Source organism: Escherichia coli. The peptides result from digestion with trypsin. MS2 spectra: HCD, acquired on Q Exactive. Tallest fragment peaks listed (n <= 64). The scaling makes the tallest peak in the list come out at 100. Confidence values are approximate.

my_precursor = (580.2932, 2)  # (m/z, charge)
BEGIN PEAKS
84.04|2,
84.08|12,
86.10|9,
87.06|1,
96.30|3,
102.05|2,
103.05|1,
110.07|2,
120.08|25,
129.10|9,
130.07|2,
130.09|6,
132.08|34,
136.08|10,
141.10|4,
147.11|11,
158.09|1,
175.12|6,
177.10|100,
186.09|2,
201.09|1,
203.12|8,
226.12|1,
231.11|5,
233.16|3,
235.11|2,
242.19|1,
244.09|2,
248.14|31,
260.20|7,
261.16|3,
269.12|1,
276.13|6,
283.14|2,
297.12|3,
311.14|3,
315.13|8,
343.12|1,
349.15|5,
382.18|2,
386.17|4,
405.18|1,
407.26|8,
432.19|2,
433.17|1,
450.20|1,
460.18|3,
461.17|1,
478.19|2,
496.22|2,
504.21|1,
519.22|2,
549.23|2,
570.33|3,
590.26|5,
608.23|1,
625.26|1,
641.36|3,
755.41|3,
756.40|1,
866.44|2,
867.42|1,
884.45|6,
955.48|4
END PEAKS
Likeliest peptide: [Carbamidomethyl]-FAENAYFIK
Posterior probability: 90%
Formula: C56H78N12O15 | Calculated mass: 1158.5710 Da | Precursor mass error: +0.8 ppm | Bonds covered: 8 of 8 | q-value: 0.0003 | Neutral mass: 1158.572 Da | Stretches of unproven order: none
Assignments:
imm E-H2O: 84.04
imm K-NH3: 84.08
imm L/I: 86.10
imm N: 87.06
imm E: 102.05
imm F: 120.08
y1-H2O: 129.10
y1-NH3: 130.09
imm Y: 136.08
y1: 147.11
int(NA-CO): 158.09
a1: 177.10
int(NA): 186.09
int(AE): 201.09
int(AY): 235.11
y2-H2O: 242.19
int(EN): 244.09
a2: 248.14
y2: 260.20
b2: 276.13
int(YF-CO): 283.14
int(AEN-H2O): 297.12
int(YF): 311.14
int(AEN): 315.13
int(NAY): 349.15
int(AYF): 382.18
int(AENA): 386.17
b3: 405.18
y3: 407.26
int(ENAY): 478.19
int(NAYF): 496.22
b4: 519.22
y4: 570.33
b5: 590.26
y5: 641.36
y6: 755.41
y7-H2O: 866.44
y7-NH3: 867.42
y7: 884.45
y8: 955.48